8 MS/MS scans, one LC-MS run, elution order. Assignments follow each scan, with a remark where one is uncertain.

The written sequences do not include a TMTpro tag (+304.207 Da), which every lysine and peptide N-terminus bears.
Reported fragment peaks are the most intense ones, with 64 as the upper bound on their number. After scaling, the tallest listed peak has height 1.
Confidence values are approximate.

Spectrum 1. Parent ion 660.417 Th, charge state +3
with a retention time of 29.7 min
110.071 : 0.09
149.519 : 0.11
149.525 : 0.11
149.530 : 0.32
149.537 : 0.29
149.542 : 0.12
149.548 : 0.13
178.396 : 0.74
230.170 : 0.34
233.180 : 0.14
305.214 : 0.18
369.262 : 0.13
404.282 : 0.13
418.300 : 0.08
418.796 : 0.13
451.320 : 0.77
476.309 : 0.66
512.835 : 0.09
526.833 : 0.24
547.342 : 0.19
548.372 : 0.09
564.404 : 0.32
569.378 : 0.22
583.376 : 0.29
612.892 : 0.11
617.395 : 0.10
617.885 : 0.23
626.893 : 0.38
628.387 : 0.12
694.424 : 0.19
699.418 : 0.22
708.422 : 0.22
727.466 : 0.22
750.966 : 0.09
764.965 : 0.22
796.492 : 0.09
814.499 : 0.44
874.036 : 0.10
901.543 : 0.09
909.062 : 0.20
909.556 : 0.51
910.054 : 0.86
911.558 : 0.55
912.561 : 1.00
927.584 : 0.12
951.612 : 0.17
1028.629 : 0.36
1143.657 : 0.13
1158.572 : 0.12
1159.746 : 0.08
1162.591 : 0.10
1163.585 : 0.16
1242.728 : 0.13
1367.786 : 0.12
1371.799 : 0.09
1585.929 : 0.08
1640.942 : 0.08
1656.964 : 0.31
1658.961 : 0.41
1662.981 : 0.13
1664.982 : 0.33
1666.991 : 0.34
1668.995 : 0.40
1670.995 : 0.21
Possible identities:
1) KVDTISYIK [99%]
Modifications: only the fixed ones
Elemental formula: C73[13C]21H158N14[15N]6O24
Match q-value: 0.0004
Stretches of unproven order: none
Peaks accounted for: 305.214: intact tag; 369.262: b1²⁺; 418.796: b2²⁺; 451.320: y1; 476.309: b3²⁺; 526.833: b4²⁺; 564.404: y2; 583.376: b5²⁺; 617.885: b6-H2O²⁺; 626.893: b6²⁺; 699.418: b7-H2O²⁺; 708.422: b7²⁺; 727.466: y3; 764.965: b8²⁺; 796.492: y4-H2O; 814.499: y4; 927.584: y5; 951.612: b3; 1028.629: y6; 1143.657: y7; 1242.728: y8

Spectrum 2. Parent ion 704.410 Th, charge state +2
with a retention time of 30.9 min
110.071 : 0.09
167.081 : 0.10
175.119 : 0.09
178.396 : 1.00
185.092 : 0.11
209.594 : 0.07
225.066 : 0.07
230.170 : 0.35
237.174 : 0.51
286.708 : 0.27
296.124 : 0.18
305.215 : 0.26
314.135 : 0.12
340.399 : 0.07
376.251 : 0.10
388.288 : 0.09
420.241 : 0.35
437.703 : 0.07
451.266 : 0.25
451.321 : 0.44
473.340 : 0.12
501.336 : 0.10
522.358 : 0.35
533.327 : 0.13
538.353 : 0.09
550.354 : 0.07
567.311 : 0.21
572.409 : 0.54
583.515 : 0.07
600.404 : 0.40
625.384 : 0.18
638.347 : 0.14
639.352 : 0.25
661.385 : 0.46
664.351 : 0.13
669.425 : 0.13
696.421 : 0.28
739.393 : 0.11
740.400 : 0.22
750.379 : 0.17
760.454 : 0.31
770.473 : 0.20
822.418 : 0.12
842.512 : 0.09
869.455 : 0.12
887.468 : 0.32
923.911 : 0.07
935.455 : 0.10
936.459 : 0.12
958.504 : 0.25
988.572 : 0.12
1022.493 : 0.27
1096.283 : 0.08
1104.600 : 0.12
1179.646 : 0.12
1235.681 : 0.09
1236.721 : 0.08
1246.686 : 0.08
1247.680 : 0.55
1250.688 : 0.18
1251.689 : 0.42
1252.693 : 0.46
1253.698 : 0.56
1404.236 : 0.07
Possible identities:
1) DFATFAK [90%]
Modifications: only the fixed ones
Elemental formula: C54[13C]14H104N10[15N]4O17
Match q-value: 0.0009
Stretches of unproven order: none
Peaks accounted for: 305.215: intact tag; 420.241: b1; 451.321: y1; 522.358: y2; 567.311: b2; 638.347: b3; 669.425: y3; 739.393: b4; 770.473: y4; 988.572: y6

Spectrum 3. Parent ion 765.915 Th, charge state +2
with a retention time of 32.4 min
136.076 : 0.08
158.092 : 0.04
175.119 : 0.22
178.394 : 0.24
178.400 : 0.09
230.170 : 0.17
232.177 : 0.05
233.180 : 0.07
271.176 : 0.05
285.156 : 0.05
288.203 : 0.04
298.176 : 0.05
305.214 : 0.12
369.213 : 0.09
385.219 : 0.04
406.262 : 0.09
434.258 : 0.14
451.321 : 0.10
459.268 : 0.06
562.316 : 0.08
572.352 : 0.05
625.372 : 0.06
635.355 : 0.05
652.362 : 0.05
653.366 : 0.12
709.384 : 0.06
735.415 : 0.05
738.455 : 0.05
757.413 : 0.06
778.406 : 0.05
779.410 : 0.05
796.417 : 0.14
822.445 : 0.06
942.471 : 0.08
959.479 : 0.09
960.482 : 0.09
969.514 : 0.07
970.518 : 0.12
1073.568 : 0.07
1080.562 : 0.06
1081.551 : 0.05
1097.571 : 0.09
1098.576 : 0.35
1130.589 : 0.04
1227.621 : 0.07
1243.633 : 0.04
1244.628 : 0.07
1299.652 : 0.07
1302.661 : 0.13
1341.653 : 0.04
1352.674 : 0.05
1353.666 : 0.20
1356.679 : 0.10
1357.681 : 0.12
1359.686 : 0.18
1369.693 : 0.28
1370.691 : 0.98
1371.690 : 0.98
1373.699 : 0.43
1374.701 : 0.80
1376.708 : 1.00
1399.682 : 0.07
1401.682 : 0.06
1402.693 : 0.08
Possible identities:
1) EQFSYLGNLR [99%]
Modifications: only the fixed ones
Elemental formula: C63[13C]7H108N16[15N]2O20
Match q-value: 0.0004
Stretches of unproven order: G7-N8
Peaks accounted for: 136.076: immonium Y; 158.092: y1-NH3; 175.119: y1; 271.176: y2-NH3; 288.203: y2; 305.214: intact tag; 385.219: y3-NH3; 406.262: a1; 434.258: b1; 459.268: y4; 562.316: b2; 572.352: y5; 709.384: b3; 735.415: y6; 778.406: b4-H2O; 796.417: b4; 822.445: y7; 959.479: b5; 960.482: b5+i; 969.514: y8; 1097.571: y9; 1243.633: b8

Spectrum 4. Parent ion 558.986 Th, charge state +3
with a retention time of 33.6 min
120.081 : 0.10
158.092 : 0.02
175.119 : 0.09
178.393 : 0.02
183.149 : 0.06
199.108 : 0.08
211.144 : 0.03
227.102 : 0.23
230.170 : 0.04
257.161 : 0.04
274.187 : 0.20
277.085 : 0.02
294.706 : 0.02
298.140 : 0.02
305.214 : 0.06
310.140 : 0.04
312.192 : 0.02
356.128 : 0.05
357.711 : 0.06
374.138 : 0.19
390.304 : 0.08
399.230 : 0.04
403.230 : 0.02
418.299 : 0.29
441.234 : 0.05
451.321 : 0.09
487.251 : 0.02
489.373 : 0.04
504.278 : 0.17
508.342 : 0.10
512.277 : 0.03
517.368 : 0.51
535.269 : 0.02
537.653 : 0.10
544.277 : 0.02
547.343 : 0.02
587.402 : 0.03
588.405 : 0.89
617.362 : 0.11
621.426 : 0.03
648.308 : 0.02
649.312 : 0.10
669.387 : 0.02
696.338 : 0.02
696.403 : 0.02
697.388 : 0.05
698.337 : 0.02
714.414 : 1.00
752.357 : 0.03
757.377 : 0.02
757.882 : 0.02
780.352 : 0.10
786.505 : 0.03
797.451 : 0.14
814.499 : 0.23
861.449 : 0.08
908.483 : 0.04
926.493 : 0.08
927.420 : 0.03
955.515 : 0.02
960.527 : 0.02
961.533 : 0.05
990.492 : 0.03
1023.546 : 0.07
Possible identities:
1) LVAPEM(ox)PLTEVR [99%]
Modifications: oxidation on M6
Elemental formula: C68[13C]7H128N16[15N]2O22S
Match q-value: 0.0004
Stretches of unproven order: none
Peaks accounted for: 158.092: y1-NH3; 175.119: y1; 183.149: int(PL-CO); 199.108: int(PE-CO); 211.144: int(PL); 227.102: int(PE); 257.161: y2-NH3; 274.187: y2; 277.085: int(EM(ox)); 298.140: int(APE); 305.214: intact tag; 312.192: int(PLT); 356.128: int(PEM(ox)-H2O); 357.711: y6²⁺; 374.138: int(PEM(ox)); 390.304: a1; 403.230: y3; 418.299: b1; 441.234: int(PLTE); 487.251: y4-NH3; 489.373: a2; 504.278: y4; 512.277: y9-CH4SO²⁺; 517.368: b2; 535.269: y9-H2O²⁺; 537.653: precursor-CH4SO³⁺; 544.277: y9²⁺; 588.405: b3; 617.362: y5; 696.403: y6-H2O; 697.388: y6-NH3; 714.414: y6; 786.505: a5; 797.451: y7-CH4SO; 814.499: b5; 861.449: y7; 926.493: y8-CH4SO; 961.533: b6; 990.492: y8; 1023.546: y9-CH4SO

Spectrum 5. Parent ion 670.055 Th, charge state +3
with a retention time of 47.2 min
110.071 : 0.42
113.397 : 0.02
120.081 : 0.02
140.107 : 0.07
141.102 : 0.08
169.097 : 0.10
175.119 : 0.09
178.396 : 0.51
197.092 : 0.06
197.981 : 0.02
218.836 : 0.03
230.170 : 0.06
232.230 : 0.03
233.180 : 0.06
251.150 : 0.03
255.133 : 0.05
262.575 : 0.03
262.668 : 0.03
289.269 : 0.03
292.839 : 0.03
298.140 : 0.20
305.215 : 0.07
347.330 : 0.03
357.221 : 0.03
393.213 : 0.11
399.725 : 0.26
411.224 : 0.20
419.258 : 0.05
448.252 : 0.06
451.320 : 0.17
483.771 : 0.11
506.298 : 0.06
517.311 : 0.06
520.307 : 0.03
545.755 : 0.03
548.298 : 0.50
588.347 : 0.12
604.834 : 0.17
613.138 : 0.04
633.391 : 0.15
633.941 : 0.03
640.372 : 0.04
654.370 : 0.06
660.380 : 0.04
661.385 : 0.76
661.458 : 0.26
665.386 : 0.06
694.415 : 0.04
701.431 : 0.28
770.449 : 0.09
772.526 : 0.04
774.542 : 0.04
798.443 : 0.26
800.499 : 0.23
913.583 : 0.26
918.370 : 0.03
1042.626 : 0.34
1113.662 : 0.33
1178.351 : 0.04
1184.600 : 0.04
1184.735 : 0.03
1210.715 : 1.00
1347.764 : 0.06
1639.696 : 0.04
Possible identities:
1) NELHPAELVLAQTLR [99%]
Modifications: only the fixed ones
Elemental formula: C83[13C]7H151N23[15N]2O26
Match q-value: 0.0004
Stretches of unproven order: Q12-L14
Peaks accounted for: 110.071: immonium H; 141.102: int(PA-CO); 169.097: int(PA); 175.119: y1; 251.150: int(LH); 298.140: int(PAE); 305.215: intact tag; 399.725: b4²⁺; 411.224: int(PAEL); 419.258: b1; 448.252: b5²⁺; 483.771: b6²⁺; 517.311: y4; 520.307: a2; 548.298: b2; 588.347: y5; 604.834: b8²⁺; 633.391: a3; 654.370: b9²⁺; 661.385: b3; 665.386: y12-H2O²⁺; 701.431: y6; 770.449: a4; 798.443: b4; 800.499: y7; 913.583: y8; 1042.626: y9; 1113.662: y10; 1210.715: y11; 1347.764: y12

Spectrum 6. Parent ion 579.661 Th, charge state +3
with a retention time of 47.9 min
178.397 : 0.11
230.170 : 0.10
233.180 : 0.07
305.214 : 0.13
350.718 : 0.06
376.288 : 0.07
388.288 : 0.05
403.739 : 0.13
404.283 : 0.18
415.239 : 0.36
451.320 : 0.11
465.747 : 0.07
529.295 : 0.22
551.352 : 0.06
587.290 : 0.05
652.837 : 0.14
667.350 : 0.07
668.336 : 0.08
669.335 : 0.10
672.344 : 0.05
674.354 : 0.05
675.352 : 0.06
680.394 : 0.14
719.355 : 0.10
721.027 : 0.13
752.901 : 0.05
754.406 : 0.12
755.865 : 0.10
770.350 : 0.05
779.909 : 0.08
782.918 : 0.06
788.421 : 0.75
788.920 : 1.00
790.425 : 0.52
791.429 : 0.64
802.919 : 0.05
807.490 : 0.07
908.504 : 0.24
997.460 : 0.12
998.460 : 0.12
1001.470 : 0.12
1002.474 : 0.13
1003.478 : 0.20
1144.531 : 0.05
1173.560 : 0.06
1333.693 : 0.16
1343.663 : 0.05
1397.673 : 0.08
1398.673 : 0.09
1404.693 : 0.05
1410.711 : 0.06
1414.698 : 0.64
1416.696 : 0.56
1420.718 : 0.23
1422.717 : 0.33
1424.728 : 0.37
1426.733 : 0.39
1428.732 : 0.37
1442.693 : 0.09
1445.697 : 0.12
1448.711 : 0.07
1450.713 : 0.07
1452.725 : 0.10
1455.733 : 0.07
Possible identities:
1) VEFLDNYTK [80%]
2) another sequence or form [20%]
Peaks accounted for: 305.214: intact tag; 376.288: a1; 404.283: b1; 415.239: y4²⁺; 451.320: y1; 529.295: y6²⁺; 667.350: y8²⁺; 680.394: b3; 908.504: b5; 1333.693: y8

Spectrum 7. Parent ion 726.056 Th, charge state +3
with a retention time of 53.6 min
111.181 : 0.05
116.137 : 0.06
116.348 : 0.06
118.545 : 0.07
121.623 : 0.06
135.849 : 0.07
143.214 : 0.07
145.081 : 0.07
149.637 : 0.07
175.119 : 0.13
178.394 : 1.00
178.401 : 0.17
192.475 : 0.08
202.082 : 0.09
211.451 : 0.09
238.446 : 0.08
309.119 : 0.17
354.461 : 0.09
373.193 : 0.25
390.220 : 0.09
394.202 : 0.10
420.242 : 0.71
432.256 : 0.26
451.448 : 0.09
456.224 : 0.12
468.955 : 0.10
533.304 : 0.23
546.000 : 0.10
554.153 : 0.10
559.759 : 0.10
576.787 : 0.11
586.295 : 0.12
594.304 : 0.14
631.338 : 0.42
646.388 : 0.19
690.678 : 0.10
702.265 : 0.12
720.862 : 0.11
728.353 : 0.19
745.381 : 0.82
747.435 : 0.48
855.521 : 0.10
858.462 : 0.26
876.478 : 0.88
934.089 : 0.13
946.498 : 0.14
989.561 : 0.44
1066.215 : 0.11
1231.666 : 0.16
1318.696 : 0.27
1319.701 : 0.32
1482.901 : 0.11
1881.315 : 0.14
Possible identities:
1) DPNNLSNQLETLTGSIR [99%]
Modifications: only the fixed ones
Elemental formula: C85[13C]7H155N25[15N]2O33
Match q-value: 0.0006
Stretches of unproven order: P2-N3, N7-Q8, G14-I16
Peaks accounted for: 175.119: y1; 202.082: int(SN); 420.242: b1; 432.256: y4; 533.304: y5; 631.338: b3; 646.388: y6; 728.353: b4-NH3; 745.381: b4; 747.435: y7; 858.462: b5; 876.478: y8; 989.561: y9; 1231.666: y11; 1318.696: y12; 1319.701: y12+i

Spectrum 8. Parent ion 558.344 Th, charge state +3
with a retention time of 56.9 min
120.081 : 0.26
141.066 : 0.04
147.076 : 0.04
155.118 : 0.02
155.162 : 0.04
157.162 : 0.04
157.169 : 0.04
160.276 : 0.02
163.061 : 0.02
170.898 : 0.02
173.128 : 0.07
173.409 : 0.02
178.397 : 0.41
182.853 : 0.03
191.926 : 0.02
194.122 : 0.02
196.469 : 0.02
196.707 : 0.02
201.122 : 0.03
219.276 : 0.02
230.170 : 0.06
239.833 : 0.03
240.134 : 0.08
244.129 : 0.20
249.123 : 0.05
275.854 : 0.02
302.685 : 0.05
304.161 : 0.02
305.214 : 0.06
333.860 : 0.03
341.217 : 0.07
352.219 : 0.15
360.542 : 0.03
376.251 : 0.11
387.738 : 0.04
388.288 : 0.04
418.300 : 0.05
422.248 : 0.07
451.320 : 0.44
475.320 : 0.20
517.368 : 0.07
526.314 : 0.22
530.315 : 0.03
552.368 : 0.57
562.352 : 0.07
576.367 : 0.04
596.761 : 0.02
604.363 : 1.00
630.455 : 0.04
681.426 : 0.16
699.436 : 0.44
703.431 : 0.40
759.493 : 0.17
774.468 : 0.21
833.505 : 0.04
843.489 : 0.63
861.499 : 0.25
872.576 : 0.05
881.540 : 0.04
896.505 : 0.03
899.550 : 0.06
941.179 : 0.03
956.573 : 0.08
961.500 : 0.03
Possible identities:
1) AVEVASLFTK [99%]
Modifications: only the fixed ones
Elemental formula: C65[13C]14H131N13[15N]4O21
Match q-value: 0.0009
Stretches of unproven order: none
Peaks accounted for: 120.081: immonium F; 173.128: int(SL-CO); 201.122: int(SL); 249.123: int(FT); 305.214: intact tag; 341.217: y3-H2O²⁺; 376.251: b1; 451.320: y1; 475.320: b2; 552.368: y2; 576.367: a3; 604.363: b3; 681.426: y3-H2O; 699.436: y3; 703.431: b4; 774.468: b5; 833.505: a6; 843.489: b6-H2O; 861.499: b6; 881.540: y5-H2O; 899.550: y5; 956.573: b7-H2O

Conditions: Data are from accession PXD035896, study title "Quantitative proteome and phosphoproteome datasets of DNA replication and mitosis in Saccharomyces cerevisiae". organism=Saccharomyces cerevisiae. The study profiles proteome and phosphoproteome changes during S-phase progression and mitotic arrest in budding yeast. Triplicate cultures were synchronized in G1 with alpha factor and released into fresh medium (harvested at 30 and 40 min, early and late S-phase) or into nocodazole (harvested at 90 min, mitotic arrest). Samples were multiplexed with TMT isobaric tags. Cells harvested by centrifugation, rinsed with 20% TCA, digested, TMT-labelled and multiplexed; proteome and phosphopeptide-enriched fractions analysed on Orbitrap Fusion Lumos and Orbitrap Eclipse. Conditions of this sample: strain: W303; material: cells; genotype: wild type; medium: YEPD (yeast extract, peptone, glucose); method: TMT isobaric labelling. Proteolysis was carried out with trypsin. Fragmented using HCD.